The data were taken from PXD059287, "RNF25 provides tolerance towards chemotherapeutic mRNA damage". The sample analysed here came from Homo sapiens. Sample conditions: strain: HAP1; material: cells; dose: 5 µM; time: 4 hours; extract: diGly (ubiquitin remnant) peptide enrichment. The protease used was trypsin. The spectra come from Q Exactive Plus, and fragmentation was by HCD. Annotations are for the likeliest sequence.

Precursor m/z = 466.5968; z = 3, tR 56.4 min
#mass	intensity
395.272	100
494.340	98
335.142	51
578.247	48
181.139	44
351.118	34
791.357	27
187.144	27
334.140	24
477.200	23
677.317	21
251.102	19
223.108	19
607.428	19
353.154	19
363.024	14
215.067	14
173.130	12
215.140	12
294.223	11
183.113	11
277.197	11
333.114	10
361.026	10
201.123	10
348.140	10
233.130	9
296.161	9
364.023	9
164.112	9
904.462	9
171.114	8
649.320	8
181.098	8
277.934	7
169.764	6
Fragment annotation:
  181.139 y1 +R[+6.0201]
  294.223 y2 +I
  395.272 y3 +T
  494.340 y4 +V
  607.428 y5 +I
  578.247 b5
  677.317 b6 +V
  791.357 b7 +N
  164.112 y1-NH3
  277.197 y2-NH3
  181.098 b2-H2O
  171.114 a2
  649.320 a6
  173.130 int VT-CO
  183.113 int VT-H2O
  187.144 int TI-CO
  201.123 int VT
  215.140 int TI
  477.200 int PYTD
Peptide call: TPYTDVNIVTIR[+6.0201] (99%)
Mods: a heavy SILAC label on R12 | Elemental formula: C56[13C]6H102N16O20 | Monoisotopic mass: 1396.7658 Da | Matched intensity: 65% | Backbone bonds with an ion: 7 of 11 | Organism: Homo sapiens | Observed mass: 1396.769 Da